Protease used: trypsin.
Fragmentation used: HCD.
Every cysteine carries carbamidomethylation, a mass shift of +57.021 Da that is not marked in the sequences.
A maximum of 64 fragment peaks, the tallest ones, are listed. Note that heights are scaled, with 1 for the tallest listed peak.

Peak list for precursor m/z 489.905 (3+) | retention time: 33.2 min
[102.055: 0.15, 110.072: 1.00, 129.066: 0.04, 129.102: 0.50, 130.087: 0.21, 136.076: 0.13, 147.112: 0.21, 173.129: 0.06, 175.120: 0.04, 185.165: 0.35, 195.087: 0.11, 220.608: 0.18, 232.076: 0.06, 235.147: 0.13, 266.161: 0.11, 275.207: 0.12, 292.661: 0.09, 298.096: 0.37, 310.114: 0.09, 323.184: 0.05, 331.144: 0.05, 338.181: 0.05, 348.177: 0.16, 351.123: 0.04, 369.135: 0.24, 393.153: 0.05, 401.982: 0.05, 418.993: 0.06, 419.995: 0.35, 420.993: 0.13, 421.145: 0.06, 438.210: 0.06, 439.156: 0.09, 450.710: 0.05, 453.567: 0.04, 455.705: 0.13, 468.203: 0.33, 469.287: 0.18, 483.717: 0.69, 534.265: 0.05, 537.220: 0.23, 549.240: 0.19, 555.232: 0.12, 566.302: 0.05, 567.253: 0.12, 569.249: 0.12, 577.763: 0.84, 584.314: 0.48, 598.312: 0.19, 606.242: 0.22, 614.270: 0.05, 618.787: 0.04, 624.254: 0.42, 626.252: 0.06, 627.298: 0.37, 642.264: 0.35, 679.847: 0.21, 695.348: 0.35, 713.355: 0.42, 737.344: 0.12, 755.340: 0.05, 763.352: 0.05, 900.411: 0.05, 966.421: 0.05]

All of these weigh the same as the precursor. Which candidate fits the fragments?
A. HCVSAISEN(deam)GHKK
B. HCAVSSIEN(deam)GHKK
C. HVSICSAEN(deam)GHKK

B, sequence HCAVSSIEN(deam)GHKK.

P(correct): 0.99
Peak identities: imm(E) = 102.055 | imm(H) = 110.072 | y1-H2O = 129.102 | y1-NH3 = 130.087 | y1 = 147.112 | GH internal = 195.087 | CA internal = 232.076 | y4++ = 235.147 | HK internal = 266.161 | y2 = 275.207 | y5++ = 292.661 | b2 = 298.096 | N(deam)GH internal = 310.114 | GHK internal = 323.184 | CAV internal = 331.144 | y6-H2O++ = 348.177 | b3-H2O = 351.123 | b3 = 369.135 | N(deam)GHK internal = 438.210 | EN(deam)GH internal = 439.156 | b4 = 468.203 | y4 = 469.287 | b5-H2O = 537.220 | b5 = 555.232 | y5 = 584.314 | a6 = 614.270 | b6-H2O = 624.254 | b6 = 642.264 | y6-H2O = 695.348 | y6 = 713.355 | b7-H2O = 737.344